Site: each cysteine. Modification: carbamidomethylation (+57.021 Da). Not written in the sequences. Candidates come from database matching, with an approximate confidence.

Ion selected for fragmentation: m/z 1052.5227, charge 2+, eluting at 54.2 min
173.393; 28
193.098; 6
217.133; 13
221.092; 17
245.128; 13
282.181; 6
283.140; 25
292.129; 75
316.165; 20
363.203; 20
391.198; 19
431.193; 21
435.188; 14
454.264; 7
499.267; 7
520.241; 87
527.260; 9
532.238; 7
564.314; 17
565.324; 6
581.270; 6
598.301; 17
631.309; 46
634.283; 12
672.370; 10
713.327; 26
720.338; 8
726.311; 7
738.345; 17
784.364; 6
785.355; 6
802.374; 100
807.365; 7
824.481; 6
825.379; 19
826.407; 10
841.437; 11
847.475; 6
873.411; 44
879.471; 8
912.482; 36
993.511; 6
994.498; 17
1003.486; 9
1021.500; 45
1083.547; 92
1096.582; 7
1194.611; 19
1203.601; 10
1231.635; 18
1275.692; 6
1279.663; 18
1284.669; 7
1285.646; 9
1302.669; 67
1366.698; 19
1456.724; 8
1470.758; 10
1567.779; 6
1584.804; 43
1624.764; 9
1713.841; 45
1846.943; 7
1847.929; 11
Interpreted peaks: 520.241: y(5); 634.283: y(6) +N; 802.374: y(8) +PA; 873.411: y(9) +A; 1083.547: y(11) +PL; 1279.663: y(13) +PV; 1366.698: y(14) +S; 1713.841: y(17) +PSY; 221.092: b(2) +GY; 292.129: b(3) +A; 391.198: b(4) +V; 738.345: b(7) +PSY; 825.379: b(8) +S; 1021.500: b(10) +PV; 1231.635: b(12) +PL; 1302.669: b(13) +A; 1470.758: b(15) +PA; 1584.804: b(16) +N; 784.364: y(8)-H2O; 720.338: b(7)-H2O; 807.365: b(8)-H2O; 1003.486: b(10)-H2O; 1284.669: b(13)-H2O; 1567.779: b(16)-NH3; 193.098: a(2); 363.203: a(4); 217.133: internal-PF-CO; 245.128: internal-PF; 282.181: internal-PLA; 283.140: internal-PAN; 316.165: internal-PFA; 431.193: internal-PFAD; 435.188: internal-PSYS; 527.260: internal-PANPF; 532.238: internal-PSYSP; 564.314: internal-PLAPAN; 598.301: internal-PANPFA; 631.309: internal-PSYSPV
Putative peptide: GYAVPSYSPVPLAPANPFADA
Confidence: firm, 99%
Calculated mass: 2103.0313 Da
Share of listed intensity explained: 78%
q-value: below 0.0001
Taxon: Ferrimicrobium acidiphilum
Termini: one end was not made by the enzyme

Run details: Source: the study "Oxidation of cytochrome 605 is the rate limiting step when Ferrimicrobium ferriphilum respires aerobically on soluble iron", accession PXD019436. In terms of species, the sample is from Ferrimicrobium acidiphilum DSM 19497. Sample conditions: run type: fraction series; strain: DSM 19497; material: cells; fraction: basic reverse phase fraction 01. Protein digestion was performed with trypsin. Acquisition details: instrument Orbitrap Fusion, fragmentation HCD.